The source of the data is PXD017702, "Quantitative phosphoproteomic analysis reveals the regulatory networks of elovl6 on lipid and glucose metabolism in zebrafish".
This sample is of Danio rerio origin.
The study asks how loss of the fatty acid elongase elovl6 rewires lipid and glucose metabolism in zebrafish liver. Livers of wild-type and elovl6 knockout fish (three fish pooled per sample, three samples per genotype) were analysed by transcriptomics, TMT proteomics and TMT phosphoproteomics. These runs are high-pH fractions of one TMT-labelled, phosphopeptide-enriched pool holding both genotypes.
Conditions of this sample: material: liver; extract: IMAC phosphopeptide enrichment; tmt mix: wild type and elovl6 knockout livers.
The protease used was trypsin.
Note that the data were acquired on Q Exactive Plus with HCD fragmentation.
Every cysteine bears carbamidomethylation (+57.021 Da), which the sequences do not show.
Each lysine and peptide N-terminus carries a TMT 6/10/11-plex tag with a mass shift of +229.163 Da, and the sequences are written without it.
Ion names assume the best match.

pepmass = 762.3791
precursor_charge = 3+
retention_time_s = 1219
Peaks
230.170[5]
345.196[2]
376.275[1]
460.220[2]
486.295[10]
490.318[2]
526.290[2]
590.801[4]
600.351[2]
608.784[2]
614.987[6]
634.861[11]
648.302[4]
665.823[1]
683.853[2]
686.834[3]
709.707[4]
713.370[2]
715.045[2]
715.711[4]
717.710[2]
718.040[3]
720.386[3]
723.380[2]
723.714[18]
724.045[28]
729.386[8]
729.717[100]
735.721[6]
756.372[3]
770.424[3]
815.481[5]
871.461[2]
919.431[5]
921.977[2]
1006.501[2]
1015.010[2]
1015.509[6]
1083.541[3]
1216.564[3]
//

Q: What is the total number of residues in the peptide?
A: It contains 15 residues.

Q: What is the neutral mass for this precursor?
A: Mass (neutral) 2284.115 Da, computed as (m/z − 1.00728) × 3.

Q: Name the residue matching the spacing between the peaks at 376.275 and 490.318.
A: Between the peaks lies a gap of 114.043, matching asparagine (N), for which the residue mass is 114.043.

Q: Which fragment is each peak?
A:
376.275	y1
490.318	y2
815.481	y5
486.295	y6 2+
600.351	y8 2+
683.853	y9 2+
345.196	b1
648.302	b4
919.431	b6
460.220	b6 2+
634.861	y9-H3PO4 2+
770.424	y11-H3PO4 2+
921.977	y14-H3PO4 2+
1216.564	b9-H3PO4
608.784	b9-H3PO4 2+
686.834	b10-H3PO4 2+
729.717	prec-H3PO4 3+
756.372	prec-H2O 3+
230.170	whole tag

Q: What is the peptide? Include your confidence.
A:
#1 DSTDRDS[Phospho]LDRPVENK - confident

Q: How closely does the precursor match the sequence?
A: The expected m/z is 762.3773, making the error +2.3 ppm.